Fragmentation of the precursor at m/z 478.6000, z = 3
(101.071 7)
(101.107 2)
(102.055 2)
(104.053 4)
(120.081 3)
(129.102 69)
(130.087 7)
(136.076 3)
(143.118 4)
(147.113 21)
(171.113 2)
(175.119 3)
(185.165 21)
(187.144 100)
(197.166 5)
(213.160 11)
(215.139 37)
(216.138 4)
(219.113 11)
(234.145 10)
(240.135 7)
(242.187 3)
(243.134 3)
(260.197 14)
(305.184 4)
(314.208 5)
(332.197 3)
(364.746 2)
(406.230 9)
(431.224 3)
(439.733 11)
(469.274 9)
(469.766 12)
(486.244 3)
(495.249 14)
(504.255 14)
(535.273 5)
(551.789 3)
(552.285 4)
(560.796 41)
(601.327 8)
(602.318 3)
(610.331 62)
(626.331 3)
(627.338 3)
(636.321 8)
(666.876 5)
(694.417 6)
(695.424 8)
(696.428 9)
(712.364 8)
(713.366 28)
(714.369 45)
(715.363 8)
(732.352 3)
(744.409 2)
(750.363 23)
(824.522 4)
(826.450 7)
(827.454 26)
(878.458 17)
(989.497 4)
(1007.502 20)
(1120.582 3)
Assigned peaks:
mz,ion
147.11,y1
234.15,y2
305.18,y3
406.23,y4
535.27,y5
636.32,y6
750.36,y7
878.46,y8
439.73,y8++
1007.50,y9
504.26,y9++
1120.58,y10
560.80,y10++
610.33,y11++
666.88,y12++
215.14,b2
314.21,b3
129.10,y1-H2O
130.09,y1-NH3
732.35,y7-H2O
431.22,y8-NH3++
989.50,y9-H2O
495.25,y9-H2O++
551.79,y10-H2O++
552.29,y10-NH3++
601.33,y11-H2O++
187.14,a2
185.17,LV-CO internal
213.16,LV internal
243.13,LE internal
101.11,Imm-K
102.06,Imm-E
First choice: TLVLEKNTETASK
Match probability: 99%
Modified residues: none
Molecular formula: C61H108N16O23
Calculated monoisotopic mass: 1432.7773 Da
Mass error: +0.6 ppm
Matched intensity: 68%
Bond coverage: 12 of 12
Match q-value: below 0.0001
Protein match: UspA domain-containing protein (Celly_2045, F0RDV6)
Protein's organism: Cellulophaga lytica
Precursor neutral mass: 1432.778 Da

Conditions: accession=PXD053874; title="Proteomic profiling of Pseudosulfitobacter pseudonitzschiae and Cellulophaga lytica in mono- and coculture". Species in the dataset: Cellulophaga lytica and Pseudosulfitobacter pseudonitzschiae. Sample conditions: material: cells from agar colonies; medium: RMAR agar (1.2% agar). The proteins had been digested by trypsin. These are HCD spectra acquired on Orbitrap Exploris 480.